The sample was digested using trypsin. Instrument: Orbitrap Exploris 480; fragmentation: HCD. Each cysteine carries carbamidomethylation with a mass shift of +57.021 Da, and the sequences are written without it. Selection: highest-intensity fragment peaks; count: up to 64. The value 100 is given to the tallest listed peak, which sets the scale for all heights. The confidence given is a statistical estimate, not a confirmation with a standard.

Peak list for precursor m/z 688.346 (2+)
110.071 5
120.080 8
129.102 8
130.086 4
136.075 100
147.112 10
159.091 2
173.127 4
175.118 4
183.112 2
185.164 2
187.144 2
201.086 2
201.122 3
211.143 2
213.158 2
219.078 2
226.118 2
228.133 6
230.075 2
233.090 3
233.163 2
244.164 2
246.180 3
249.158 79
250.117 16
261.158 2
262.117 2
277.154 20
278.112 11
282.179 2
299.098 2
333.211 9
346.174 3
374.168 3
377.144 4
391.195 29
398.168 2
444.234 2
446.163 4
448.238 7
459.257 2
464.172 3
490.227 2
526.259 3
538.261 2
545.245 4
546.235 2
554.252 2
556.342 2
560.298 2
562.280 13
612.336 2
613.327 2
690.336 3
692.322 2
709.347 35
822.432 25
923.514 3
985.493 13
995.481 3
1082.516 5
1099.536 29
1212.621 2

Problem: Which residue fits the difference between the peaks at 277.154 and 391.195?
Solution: A difference of 114.041 is observed; it matches asparagine (N), residue mass 114.043.

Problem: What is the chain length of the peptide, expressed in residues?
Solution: A total of 11 residues.

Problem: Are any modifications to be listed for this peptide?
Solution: No reportable modification.

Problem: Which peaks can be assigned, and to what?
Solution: y1 = 147.112; y2 = 246.180; y3 = 333.211; y4 = 448.238; y5 = 562.280; y6 = 709.347; y7 = 822.432; y8 = 985.493; y9 = 1099.536; y10 = 1212.621; b2 = 277.154; b3 = 391.195; y1-18 = 129.102; y1-17 = 130.086; y6-17 = 692.322; y6-18^2+ = 346.174; y9-17 = 1082.516; b3-17 = 374.168; a2 = 249.158; int IN = 228.133; int ND = 230.075; int IF-28 = 233.163; int NY-28 = 250.117; int IF = 261.158; int FN = 262.117; int NY = 278.112; int FND = 377.144; int FNDS = 464.172; int IFND = 490.227; int NYIF = 538.261; F immonium = 120.080; Y immonium = 136.075

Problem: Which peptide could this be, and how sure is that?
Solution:
  YINYIFNDSVK - near certain

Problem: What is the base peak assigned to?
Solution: Peak m/z 136.075 -> Y immonium: the immonium ion of tyrosine.

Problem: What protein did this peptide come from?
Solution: E3 ISG15--protein ligase HERC5 (HERC5, Q9UII4), residues 868 to 878.